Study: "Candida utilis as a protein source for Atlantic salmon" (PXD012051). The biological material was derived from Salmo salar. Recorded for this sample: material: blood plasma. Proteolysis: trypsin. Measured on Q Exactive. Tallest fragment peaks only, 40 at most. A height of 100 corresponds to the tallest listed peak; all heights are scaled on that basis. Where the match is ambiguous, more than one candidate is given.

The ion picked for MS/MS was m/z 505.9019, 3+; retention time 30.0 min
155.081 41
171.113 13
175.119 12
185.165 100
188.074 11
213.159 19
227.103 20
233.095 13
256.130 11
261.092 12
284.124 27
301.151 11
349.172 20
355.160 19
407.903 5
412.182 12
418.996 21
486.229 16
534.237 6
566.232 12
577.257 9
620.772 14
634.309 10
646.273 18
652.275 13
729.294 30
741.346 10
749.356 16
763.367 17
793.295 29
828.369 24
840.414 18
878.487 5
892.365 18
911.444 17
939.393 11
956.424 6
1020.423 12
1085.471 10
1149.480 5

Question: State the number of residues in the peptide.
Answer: Length: 13 residues.

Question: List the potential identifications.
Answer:
1) LVGPEQVM(ox)C(cam)HSDK: 99%

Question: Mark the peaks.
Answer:
349.172 y3
486.229 y4
793.295 y6
892.365 y7
1020.423 y8
1149.480 y9
652.275 y11^2
213.159 b2
729.294 y6-64
828.369 y7-64
956.424 y8-64
1085.471 y9-64
566.232 y9-18^2
185.165 a2
284.124 internal GPE
355.160 internal PEQ
412.182 internal GPEQ

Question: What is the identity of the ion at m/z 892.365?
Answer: The peak at m/z 892.365 is the ion y7, which here means the last 7 residues (VMCHSDK), charge 1+.

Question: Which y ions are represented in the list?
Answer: y3, y4, y6, y7, y8, y9 and y11.

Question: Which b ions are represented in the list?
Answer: b2.